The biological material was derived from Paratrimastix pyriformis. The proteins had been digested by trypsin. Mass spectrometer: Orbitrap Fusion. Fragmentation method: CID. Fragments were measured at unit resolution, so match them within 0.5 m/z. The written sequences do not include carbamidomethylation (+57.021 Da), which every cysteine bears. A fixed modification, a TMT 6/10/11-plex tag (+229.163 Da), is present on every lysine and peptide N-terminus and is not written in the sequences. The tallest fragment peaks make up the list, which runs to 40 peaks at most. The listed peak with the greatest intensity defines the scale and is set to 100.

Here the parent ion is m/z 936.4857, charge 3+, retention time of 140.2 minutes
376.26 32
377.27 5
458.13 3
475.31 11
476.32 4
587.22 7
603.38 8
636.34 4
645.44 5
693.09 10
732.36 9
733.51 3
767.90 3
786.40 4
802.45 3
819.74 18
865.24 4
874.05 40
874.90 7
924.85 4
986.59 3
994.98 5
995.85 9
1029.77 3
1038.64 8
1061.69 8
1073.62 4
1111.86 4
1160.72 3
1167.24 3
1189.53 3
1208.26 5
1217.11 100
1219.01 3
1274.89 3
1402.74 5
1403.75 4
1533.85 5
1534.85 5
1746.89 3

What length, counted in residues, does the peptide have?
21 residues.

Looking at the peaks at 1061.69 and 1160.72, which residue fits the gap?
Taking the difference yields 99.03, in agreement with valine (V), residue mass 99.07.

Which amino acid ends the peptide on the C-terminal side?
The residue is lysine (K).

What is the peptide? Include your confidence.
1) NVLDDSAEDTLMNVELSEQVK [confident]

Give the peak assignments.
376.26 is y1+, 377.27 is y1+ M+1, 475.31 is y2+, 476.32 is y2+ M+1, 603.38 is y3+, 636.34 is b10-H2O++, 645.44 is b10++, 693.09 is b11-H2O++, 732.36 is y4+, 733.51 is y4+ M+1, 786.40 is b5+, 802.45 is y5-NH3+, 819.74 is y5+, 874.05 is b14++, 994.98 is b16++, 1038.64 is b17++, 1061.69 is y7+, 1073.62 is b8+, 1160.72 is y8+, 1167.24 is b19++, 1274.89 is y9+, 1402.74 is b11+, 1403.75 is b11+ M+1, 1533.85 is b12+, 1534.85 is b12+ M+1, 1746.89 is b14+

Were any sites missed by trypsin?
No site was missed.

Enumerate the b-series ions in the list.
b5, b8, b10, b11, b12, b14, b16, b17 and b19.

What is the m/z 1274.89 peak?
m/z 1274.89 is y9+: the last 9 residues (NVELSEQVK), charge 1+.